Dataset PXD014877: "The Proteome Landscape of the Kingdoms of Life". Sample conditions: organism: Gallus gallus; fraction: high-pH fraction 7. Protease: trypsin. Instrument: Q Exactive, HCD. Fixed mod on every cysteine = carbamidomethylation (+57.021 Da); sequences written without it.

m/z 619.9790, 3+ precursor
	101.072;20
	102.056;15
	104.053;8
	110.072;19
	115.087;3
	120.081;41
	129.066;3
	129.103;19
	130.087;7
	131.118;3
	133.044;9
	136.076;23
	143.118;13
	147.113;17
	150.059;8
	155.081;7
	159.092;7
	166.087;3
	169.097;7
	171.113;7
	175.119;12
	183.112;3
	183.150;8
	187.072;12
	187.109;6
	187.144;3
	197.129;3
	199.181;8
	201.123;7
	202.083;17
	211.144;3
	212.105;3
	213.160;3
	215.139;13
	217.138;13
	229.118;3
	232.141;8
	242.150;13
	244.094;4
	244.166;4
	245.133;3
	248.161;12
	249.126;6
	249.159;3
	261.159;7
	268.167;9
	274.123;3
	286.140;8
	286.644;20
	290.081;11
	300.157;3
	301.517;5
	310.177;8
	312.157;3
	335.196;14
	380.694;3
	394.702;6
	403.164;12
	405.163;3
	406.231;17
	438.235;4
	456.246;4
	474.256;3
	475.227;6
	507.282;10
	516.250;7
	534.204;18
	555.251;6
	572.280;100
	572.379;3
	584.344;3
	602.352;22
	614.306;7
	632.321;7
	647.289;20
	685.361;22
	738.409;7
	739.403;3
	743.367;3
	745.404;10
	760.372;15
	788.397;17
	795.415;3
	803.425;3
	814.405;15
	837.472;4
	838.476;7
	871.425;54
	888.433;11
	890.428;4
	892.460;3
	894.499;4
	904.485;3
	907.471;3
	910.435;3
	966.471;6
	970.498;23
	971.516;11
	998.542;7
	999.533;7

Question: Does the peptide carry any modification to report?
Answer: The answer is no.

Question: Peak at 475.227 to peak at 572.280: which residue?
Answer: Here the gap is 97.053, a match for proline (P) with its residue mass of 97.053.

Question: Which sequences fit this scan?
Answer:
  MLCEILQVGELPNEGR: 99%

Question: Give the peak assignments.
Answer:
- 572.280: y5
- 871.425: y8
- 970.498: y9
- 685.361: y6
- 286.644: y5²⁺
- 647.289: b5
- 101.072: Q immonium
- 534.204: b4
- 814.405: y7
- 102.056: E immonium
- 760.372: b6
- 217.138: a2
- 403.164: int(LCE)
- 175.119: y1
- 888.433: b7
- 133.044: C(cam) immonium
- 286.140: int(VGE)
- 232.141: y2
- 104.053: M immonium
- 516.250: int(LCEI)
- 614.306: precursor-NH3³⁺
- 555.251: y5-NH3
- 475.227: y4
- 245.133: b2
- 405.163: b3
- 300.157: int(GEL)

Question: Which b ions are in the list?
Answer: b2, b3, b4, b5, b6 and b7.

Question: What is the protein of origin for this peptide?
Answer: Engulfment and cell motility protein 2 (ELMO2, Q96JJ3, Homo sapiens), residues 416 to 431; the same sequence is also encoded elsewhere (other genes: 5).

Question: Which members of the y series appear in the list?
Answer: y1, y2, y4, y5, y6, y7, y8 and y9.

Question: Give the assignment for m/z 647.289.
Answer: m/z 647.289: b5, the first 5 residues (MLCEI), charge 1+.